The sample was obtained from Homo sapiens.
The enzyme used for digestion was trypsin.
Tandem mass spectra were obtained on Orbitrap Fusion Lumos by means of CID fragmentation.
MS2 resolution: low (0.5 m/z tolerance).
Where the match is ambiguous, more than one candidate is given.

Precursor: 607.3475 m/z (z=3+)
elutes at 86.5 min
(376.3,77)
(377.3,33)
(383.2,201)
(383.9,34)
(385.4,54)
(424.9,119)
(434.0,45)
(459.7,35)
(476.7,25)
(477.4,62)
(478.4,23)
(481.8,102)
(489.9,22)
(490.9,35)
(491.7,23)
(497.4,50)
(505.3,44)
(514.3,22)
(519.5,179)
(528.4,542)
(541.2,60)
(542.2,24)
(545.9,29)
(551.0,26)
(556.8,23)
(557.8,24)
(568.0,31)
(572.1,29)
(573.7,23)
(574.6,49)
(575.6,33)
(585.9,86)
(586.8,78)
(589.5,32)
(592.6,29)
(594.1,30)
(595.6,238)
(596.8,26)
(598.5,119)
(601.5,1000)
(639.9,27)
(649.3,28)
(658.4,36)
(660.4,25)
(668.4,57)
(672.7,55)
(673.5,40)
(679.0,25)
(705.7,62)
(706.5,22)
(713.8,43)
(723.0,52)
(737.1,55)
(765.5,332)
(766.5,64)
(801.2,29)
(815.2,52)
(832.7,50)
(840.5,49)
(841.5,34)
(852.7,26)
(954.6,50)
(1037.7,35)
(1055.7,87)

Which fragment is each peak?
y2 +EK(tmt) = 505.3 | y3 +Y = 668.4 | y4 +P = 765.5 | y4^2 = 383.2 | b7 = 840.5 | b8 +N = 954.6 | b9 +T = 1055.7 | b9^2 = 528.4 | y6-H2O^2 = 481.8 | b9-H2O^2 = 519.5 | precursor-H2O^3 = 601.5 | y4+i = 766.5 | b7+i = 841.5

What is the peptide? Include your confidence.
(tmt)-AQILGGANTPYEK(tmt)
Estimated confidence: almost certain

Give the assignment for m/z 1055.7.
At m/z 1055.7 the ion is b9, which denotes the first 9 residues (AQILGGANT), charge 1+.

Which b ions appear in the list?
b7, b8 and b9.